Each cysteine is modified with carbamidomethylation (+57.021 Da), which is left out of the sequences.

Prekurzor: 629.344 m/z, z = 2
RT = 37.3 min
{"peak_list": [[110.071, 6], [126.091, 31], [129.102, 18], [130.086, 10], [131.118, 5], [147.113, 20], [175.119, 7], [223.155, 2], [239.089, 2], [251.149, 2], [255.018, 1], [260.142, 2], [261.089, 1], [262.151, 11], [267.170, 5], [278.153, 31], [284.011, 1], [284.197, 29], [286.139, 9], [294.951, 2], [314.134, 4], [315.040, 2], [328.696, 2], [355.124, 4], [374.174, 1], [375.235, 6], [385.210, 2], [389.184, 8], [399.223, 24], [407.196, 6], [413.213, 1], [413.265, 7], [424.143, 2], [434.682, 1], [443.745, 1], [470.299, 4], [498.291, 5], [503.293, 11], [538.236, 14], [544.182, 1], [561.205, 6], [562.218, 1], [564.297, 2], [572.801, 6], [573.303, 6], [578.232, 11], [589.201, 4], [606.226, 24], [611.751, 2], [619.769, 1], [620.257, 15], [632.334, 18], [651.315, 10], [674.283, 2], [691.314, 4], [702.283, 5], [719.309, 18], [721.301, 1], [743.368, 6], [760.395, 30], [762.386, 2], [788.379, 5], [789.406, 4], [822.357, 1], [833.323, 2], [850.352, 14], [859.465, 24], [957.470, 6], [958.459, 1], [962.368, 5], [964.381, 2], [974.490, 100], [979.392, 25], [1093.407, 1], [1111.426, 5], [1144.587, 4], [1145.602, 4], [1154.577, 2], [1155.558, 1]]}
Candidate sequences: {"[Acetyl]-LKDVQEQLSR": 0.75, "LK[Acetyl]DVQEQLSR": 0.25}
Protein's organism: Homo sapiens
Fragment matches for the first candidate: {"y1": 175.119, "y2": 262.151, "b2-NH3": 267.170, "b2": 284.197, "y3": 375.235, "b3": 399.223, "a4": 470.299, "b4": 498.291, "y4": 503.293, "y5": 632.334, "y6-NH3": 743.368, "y6": 760.395, "y7": 859.465, "y8-NH3": 957.470, "y8": 974.490}

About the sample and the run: The analysed material came from Homo sapiens. Proteins were digested with trypsin. Spectra were acquired by HCD fragmentation.